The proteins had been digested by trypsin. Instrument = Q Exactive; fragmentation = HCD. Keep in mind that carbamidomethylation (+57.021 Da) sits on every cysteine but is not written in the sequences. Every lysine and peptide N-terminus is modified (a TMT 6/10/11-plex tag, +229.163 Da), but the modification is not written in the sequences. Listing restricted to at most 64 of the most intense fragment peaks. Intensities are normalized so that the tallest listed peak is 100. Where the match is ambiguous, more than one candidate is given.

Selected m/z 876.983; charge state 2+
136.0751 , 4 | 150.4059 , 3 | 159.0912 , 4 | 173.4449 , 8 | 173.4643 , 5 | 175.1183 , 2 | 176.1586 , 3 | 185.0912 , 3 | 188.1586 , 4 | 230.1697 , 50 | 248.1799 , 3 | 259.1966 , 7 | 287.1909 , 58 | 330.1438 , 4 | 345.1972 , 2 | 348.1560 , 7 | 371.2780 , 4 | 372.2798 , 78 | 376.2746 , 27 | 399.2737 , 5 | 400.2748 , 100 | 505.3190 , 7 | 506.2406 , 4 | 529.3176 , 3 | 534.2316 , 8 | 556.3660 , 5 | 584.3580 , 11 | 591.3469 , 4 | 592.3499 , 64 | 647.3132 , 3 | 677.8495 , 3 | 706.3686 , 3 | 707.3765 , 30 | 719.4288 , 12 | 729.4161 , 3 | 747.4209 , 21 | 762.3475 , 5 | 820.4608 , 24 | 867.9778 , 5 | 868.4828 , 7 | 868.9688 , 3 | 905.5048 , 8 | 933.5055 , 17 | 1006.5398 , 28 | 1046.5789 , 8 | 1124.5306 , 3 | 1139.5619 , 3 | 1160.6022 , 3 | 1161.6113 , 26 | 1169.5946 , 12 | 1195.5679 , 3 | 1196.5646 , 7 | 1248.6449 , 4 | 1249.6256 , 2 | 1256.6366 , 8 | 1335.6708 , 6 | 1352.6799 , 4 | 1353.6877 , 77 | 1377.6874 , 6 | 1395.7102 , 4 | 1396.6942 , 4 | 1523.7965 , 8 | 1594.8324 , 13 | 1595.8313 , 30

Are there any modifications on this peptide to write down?
No, none.

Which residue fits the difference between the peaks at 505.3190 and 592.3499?
Gap 87.0309: serine (S), residue mass 87.0320.

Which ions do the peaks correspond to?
[(376.2746, "y1 +K"), (505.3190, "y2 +E"), (592.3499, "y3 +S"), (707.3765, "y4 +D"), (820.4608, "y5 +I"), (1006.5398, "y6 +W"), (1169.5946, "y7 +Y"), (1256.6366, "y8 +S"), (1353.6877, "y9 +P"), (287.1909, "b1 +G"), (400.2748, "b2 +I"), (584.3580, "b4 +PS"), (747.4209, "b5 +Y"), (933.5055, "b6 +W"), (1046.5789, "b7 +I"), (1161.6113, "b8 +D"), (1248.6449, "b9 +S"), (1377.6874, "b10 +E"), (1335.6708, "y9-H2O"), (729.4161, "b5-H2O"), (259.1966, "a1"), (372.2798, "a2"), (556.3660, "a4"), (719.4288, "a5"), (905.5048, "a6"), (867.9778, "precursor-H2O++"), (185.0912, "int(PS)"), (330.1438, "int(PSY-H2O)"), (348.1560, "int(PSY)"), (534.2316, "int(PSYW)"), (647.3132, "int(PSYWI)"), (762.3475, "int(PSYWID)"), (136.0751, "immonium Y"), (159.0912, "immonium W"), (230.1697, "cleaved tag"), (868.4828, "precursor-H2O++ iso1")]

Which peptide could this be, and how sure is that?
GIPSYWIDSEK
Certainty: 99%